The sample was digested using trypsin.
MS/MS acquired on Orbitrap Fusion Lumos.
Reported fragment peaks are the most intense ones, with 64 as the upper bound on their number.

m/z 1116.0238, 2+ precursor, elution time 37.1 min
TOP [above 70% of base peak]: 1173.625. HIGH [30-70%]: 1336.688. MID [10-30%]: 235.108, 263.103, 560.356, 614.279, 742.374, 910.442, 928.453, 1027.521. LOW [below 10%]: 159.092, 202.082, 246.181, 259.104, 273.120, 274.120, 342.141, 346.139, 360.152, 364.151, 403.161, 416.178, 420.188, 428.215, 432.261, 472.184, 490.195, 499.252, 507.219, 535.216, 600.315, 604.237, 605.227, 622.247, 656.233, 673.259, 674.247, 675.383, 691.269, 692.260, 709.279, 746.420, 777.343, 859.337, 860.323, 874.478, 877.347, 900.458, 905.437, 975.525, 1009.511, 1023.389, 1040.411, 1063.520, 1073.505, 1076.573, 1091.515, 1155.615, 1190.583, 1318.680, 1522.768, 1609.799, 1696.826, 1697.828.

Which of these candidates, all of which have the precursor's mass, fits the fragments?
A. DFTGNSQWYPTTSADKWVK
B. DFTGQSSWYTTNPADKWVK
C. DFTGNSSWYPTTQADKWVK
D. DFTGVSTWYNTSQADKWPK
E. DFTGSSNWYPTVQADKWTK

C

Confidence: 99%
Marked peaks: y2 (246.181) | y3 (432.261) | y4 (560.356) | y5 (675.383) | y6 (746.420) | y7 (874.478) | y8 (975.525) | y9 (1076.573) | y10 (1173.625) | y11 (1336.688) | y12 (1522.768) | y13 (1609.799) | y14 (1696.826) | b2 (263.103) | b3 (364.151) | b5 (535.216) | b6 (622.247) | b7 (709.279) | y10-18 (1155.615) | y11-18 (1318.680) | b3-18 (346.139) | b4-18 (403.161) | b6-18 (604.237) | b7-18 (691.269) | b8-18 (877.347) | b9-18 (1040.411) | a2 (235.108) | a5 (507.219) | int(NS) (202.082) | int(GNS) (259.104) | int(TGN) (273.120) | int(SW) (274.120) | int(TGNS) (360.152) | int(TQAD) (416.178) | int(FTGN) (420.188) | int(PTTQ) (428.215) | int(PTTQA) (499.252) | int(PTTQAD) (614.279) | imm(W) (159.092) | y14 iso1 (1697.828)